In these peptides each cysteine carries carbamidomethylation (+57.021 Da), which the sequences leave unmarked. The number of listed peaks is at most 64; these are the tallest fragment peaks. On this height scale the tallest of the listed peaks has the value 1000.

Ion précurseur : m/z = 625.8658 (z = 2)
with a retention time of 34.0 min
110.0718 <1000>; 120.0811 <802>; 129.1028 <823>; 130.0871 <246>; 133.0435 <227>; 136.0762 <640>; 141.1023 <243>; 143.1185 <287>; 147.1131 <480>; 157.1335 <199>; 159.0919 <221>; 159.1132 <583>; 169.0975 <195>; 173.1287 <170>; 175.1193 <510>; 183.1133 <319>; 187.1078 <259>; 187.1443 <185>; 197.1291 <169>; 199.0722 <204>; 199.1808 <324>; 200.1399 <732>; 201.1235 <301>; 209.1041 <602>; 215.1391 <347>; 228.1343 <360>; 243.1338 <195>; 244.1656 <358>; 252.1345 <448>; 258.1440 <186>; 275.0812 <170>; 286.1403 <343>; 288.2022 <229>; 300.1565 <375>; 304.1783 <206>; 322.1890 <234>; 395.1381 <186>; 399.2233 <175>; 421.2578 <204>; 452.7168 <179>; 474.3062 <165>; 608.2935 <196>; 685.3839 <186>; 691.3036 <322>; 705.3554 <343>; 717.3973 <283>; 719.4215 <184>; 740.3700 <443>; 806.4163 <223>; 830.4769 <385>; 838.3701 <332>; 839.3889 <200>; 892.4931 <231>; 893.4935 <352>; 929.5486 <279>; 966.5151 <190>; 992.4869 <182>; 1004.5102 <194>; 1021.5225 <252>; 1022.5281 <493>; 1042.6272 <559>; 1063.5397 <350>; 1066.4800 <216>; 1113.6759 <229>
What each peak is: 110.07 -> immonium H | 175.12 -> y1 | 209.10 -> b2 | 286.14 -> ADV internal | 304.18 -> b3-H2O | 322.19 -> b3 | 399.22 -> ADVL internal | 421.26 -> b4 | 474.31 -> y4 | 717.40 -> y7 | 830.48 -> y8 | 929.55 -> y9 | 1042.63 -> y10 | 1113.68 -> y11
ID: HALVIGADVLSR, confident, 99%
Modified residues: none
Elemental formula: C55H95N17O16
Theoretical neutral mass: 1249.7143 Da
Precursor mass error: +2.2 ppm
Matched intensity: 25%
Bonds covered: 7 of 11
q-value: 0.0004
Residues whose order the peaks leave open: G6-D8, V9-S11

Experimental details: Protease used: trypsin. Spectra were acquired by HCD fragmentation; the instrument was Orbitrap Fusion Lumos.